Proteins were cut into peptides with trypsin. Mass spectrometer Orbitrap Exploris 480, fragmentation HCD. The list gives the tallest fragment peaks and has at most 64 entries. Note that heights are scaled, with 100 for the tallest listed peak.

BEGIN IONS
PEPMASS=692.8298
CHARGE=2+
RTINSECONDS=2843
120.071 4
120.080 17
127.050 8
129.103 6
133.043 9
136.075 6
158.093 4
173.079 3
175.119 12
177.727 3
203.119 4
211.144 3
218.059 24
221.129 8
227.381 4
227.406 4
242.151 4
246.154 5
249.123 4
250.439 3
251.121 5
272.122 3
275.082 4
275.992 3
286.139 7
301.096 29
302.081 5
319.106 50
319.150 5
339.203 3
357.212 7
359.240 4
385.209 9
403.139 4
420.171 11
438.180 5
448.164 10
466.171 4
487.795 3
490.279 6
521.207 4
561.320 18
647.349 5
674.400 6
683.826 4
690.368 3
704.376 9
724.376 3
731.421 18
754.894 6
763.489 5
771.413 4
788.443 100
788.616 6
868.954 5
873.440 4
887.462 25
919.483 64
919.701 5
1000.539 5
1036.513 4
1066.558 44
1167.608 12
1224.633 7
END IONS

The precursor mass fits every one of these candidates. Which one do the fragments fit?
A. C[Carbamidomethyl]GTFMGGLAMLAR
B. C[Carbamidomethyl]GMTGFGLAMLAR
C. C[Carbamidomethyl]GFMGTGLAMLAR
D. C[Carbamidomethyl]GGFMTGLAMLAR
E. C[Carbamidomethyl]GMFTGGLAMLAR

C[Carbamidomethyl]GTFMGGLAMLAR, labeled A. Counting the matched b and y ions gives 15 for A, 10 for B, 10 for C, 11 for D and 11 for E.

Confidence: very strong, 99%
Fragment annotation: y1 at 175.119 | y2 at 246.154 | y3 at 359.240 | y4 at 490.279 | y5 at 561.320 | y6 at 674.400 | y7 at 731.421 | y8 at 788.443 | y9 at 919.483 | y10 at 1066.558 | y11 at 1167.608 | y12 at 1224.633 | b2 at 218.059 | b3 at 319.106 | b4 at 466.171 | y1-NH3 at 158.093 | y8-NH3 at 771.413 | b3-H2O at 301.096 | b4-H2O at 448.164 | a1 at 133.043 | a4 at 438.180 | precursor-H2O^2 at 683.826 | TF-CO internal at 221.129 | GLA internal at 242.151 | TF internal at 249.123 | imm F at 120.080